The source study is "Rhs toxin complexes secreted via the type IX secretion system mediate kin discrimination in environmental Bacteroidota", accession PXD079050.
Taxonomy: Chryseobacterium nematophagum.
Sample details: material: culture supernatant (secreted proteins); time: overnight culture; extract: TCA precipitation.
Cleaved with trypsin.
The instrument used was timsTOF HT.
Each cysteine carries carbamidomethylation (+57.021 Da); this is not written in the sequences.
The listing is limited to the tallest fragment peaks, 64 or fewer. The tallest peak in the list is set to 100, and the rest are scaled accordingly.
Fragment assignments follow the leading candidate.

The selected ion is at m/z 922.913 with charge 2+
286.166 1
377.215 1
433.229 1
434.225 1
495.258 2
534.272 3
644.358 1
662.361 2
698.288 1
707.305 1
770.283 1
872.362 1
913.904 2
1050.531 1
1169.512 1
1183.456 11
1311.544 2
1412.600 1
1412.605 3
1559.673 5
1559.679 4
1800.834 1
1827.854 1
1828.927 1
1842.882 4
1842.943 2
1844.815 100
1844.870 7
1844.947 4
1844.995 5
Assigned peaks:
  433.23 b3
  534.27 b4
  644.36 b5-H2O
  662.36 b5
  698.29 y12-NH3^2
  770.28 y6
  913.90 p-H2O^2
  1183.46 y10
  1311.54 y11
  1412.60 y12
  1559.67 y13
  1844.82 p
Top hit: VWFTKPMNASCTCDK (confidence 90%)
PTMs: only the fixed ones
Theoretical neutral mass: 1843.8055 Da
Share of listed intensity explained: 75%
Backbone bonds with an ion: 5 of 14
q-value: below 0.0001
Precursor neutral mass: 1843.811 Da